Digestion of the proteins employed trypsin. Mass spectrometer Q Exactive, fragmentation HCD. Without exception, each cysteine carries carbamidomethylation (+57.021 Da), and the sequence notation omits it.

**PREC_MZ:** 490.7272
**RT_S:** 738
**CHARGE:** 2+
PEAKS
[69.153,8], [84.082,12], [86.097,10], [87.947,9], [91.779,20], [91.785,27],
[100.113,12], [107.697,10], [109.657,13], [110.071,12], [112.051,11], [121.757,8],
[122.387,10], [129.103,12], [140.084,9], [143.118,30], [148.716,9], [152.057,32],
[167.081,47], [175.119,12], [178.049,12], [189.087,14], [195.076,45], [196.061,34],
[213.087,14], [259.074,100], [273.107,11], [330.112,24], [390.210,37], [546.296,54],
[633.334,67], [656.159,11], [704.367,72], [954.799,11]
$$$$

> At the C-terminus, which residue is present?
That is arginine (R).

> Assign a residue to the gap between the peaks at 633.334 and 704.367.
Gap: 71.033 | Match: alanine (A) | Residue mass: 71.037

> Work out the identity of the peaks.
y1 175.119, y3 390.210, y5 546.296, y6 633.334, y7 704.367, b2-CH4SO 213.087, b2-H2O 259.074, b3-H2O 330.112

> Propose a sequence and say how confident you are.
EM(+15.99)ASGVNTR
Confidence in the match: secure

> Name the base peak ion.
The peak at m/z 259.074 is assigned to b2-H2O, which represents the first 2 residues (EM), charge 1+ after loss of water.

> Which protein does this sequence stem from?
V-type proton ATPase 116 kDa subunit a 1 (Atp6v0a1, Q9Z1G4), residues 263 to 271.